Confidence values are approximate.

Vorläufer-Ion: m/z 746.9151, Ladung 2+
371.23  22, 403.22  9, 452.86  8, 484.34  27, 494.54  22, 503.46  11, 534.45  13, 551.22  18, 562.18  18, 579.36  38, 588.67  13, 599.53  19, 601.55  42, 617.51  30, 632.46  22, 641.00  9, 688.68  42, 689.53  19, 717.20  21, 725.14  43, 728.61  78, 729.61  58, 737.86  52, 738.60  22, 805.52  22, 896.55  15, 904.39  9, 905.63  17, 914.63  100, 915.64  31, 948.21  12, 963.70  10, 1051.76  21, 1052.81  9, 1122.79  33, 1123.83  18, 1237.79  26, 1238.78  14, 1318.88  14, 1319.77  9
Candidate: VRDAHPEVTLTVR
Chance of being right: 99%
PTMs: none
Calculated monoisotopic mass: 1491.8158 Da
Precursor mass error: -0.1 ppm
Intensity explained: 52%
Cleavages seen: 8 of 12
Protein: Organic hydroperoxide resistance protein-like (SAV0828, Q99VH8)
Neutral mass: 1491.816 Da
Fragment ions:
371.23  22 "b3+", 403.22  9 "?", 452.86  8 "b8++", 484.34  27 "?", 494.54  22 "?", 503.46  11 "b9++", 534.45  13 "?", 551.22  18 "?", 562.18  18 "y10++ or b5-NH3+", 579.36  38 "b5+", 588.67  13 "?", 599.53  19 "?", 601.55  42 "?", 617.51  30 "?", 632.46  22 "?", 641.00  9 "?", 688.68  42 "y6+", 689.53  19 "y6+ iso1", 717.20  21 "?", 725.14  43 "?", 728.61  78 "?", 729.61  58 "?", 737.86  52 "precursor-H2O++", 738.60  22 "?", 805.52  22 "b7+", 896.55  15 "y8-H2O+", 904.39  9 "b8+", 905.63  17 "?", 914.63  100 "y8+", 915.64  31 "y8+ iso1", 948.21  12 "?", 963.70  10 "?", 1051.76  21 "y9+", 1052.81  9 "y9+ iso1", 1122.79  33 "y10+", 1123.83  18 "y10+ iso1", 1237.79  26 "y11+", 1238.78  14 "y11+ iso1", 1318.88  14 "b12+", 1319.77  9 "b12+ iso1"

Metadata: The sample under study is from Staphylococcus aureus subsp. aureus str. Newman. The protease used was trypsin. Low-resolution MS/MS; allow 0.5 m/z on fragment masses.